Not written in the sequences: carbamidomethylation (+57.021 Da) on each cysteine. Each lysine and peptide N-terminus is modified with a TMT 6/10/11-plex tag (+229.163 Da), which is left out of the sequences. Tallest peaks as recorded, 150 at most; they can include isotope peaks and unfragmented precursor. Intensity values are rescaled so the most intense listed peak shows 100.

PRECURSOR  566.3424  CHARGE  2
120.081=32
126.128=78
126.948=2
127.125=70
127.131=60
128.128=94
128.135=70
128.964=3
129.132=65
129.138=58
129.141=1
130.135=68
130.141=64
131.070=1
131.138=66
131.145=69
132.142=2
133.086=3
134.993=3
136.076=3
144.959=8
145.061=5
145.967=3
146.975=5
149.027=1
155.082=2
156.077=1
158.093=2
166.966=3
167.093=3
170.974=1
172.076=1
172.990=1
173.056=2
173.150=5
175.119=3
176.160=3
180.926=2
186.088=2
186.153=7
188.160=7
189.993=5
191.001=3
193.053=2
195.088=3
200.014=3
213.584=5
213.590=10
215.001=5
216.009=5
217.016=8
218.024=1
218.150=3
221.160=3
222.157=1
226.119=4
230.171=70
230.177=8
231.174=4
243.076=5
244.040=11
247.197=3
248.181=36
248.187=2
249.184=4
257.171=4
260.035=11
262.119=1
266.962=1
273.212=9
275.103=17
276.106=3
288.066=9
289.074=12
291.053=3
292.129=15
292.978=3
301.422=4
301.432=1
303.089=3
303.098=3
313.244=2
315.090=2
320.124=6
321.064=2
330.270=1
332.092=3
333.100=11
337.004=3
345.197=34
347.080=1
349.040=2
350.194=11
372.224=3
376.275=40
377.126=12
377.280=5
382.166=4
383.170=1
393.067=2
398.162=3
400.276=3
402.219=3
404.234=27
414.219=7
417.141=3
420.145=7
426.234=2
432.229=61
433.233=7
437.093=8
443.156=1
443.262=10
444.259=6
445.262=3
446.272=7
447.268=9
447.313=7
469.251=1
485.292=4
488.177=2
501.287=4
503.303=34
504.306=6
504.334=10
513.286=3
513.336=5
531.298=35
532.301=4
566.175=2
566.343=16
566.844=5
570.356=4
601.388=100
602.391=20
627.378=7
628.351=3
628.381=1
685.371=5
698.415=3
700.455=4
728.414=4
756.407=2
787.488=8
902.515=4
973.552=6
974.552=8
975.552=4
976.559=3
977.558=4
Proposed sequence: DSVPGAK
How sure: 0.99
Modifications: only the fixed ones
Formula: C44[13C]8H88N10[15N]2O15
Calculated monoisotopic mass: 1130.6701 Da
Mass error: +0.1 ppm
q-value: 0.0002
Ions assigned: 376.275: y1, 447.313: y2, 504.334: y3, 601.388: y4, 700.455: y5, 787.488: y6, 345.197: b1, 432.229: b2, 531.298: b3, 628.351: b4, 685.371: b5, 756.407: b6, 414.219: b2-18, 513.286: b3-18, 404.234: a2, 503.303: a3, 728.414: a6, 566.343: precursor(2+), 155.082: int. PG, 226.119: int. PGA, 230.171: intact tag, 126.128: tag reporter, 127.125: tag reporter, 127.131: tag reporter, 128.128: tag reporter, 128.135: tag reporter, 129.132: tag reporter, 129.138: tag reporter, 129.141: tag reporter, 130.135: tag reporter, 130.141: tag reporter, 131.138: tag reporter, 131.145: tag reporter, 132.142: tag reporter+i, 231.174: intact tag+i, 377.280: y1+i, 433.233: b2+i, 504.306: a3+i, 532.301: b3+i, 566.844: precursor(2+)+i, 602.391: y4+i

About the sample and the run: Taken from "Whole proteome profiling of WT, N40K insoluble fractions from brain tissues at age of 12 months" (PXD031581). Species: Mus musculus. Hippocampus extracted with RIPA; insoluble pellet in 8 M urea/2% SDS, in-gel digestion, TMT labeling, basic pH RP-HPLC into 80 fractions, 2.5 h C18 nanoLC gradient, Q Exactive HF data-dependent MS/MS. The sample: run type: fraction series; material: hippocampus; time: 12 months of age; extract: RIPA-insoluble fraction (8 M urea, 2% SDS); tmt mix: wild type and N40K transgenic; fraction: 36. Enzyme used for proteolysis: trypsin. Precursors were fragmented using HCD; instrument: Q Exactive HF.